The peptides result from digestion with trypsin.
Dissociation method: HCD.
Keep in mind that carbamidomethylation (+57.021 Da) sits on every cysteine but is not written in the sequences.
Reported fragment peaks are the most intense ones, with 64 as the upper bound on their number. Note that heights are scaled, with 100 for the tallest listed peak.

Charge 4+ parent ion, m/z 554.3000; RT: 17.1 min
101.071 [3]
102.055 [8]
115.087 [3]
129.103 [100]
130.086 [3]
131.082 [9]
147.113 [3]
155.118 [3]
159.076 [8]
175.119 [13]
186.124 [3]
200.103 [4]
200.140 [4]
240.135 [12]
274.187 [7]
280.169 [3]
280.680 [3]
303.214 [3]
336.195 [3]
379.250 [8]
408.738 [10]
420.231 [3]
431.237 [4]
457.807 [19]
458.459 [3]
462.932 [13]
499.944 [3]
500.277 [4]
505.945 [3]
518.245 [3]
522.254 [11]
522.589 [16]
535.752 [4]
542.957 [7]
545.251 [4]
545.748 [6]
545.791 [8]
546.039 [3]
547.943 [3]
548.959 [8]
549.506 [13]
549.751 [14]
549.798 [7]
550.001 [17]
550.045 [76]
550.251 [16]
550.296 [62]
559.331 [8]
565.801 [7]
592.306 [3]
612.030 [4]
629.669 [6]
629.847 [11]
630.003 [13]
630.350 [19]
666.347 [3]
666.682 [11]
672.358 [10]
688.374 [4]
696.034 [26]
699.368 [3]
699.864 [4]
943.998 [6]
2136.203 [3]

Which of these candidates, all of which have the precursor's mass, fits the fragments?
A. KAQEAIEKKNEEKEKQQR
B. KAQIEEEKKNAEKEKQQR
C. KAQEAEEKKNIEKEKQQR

Final answer: B, KAQIEEEKKNAEKEKQQR.

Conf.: confident
Peak labels: y(1) +R 175.119; y(3) +QQ 431.237; y(4) +K 559.331; y(4)++ 280.169; y(5) +E 688.374; y(6)++ +K 408.738; y(9)++ +NAE 565.801; y(10)++ +K 629.847; y(10)+++ 420.231; y(11)+++ +K 462.932; y(12)+++ +E 505.945; y(13)+++ +E 548.959; y(15)++ +IE 943.998; y(15)+++ 629.669; y(16)+++ +Q 672.358; y(17)+++ +A 696.034; b(2) +KA 200.140; b(6) 699.368; b(12)++ 699.864; p-H2O++++ 549.798; p-NH3++++ 550.045; immonium Q 101.071; immonium E 102.055; p-NH3++++ isotope 550.296; y(15)+++ isotope 630.003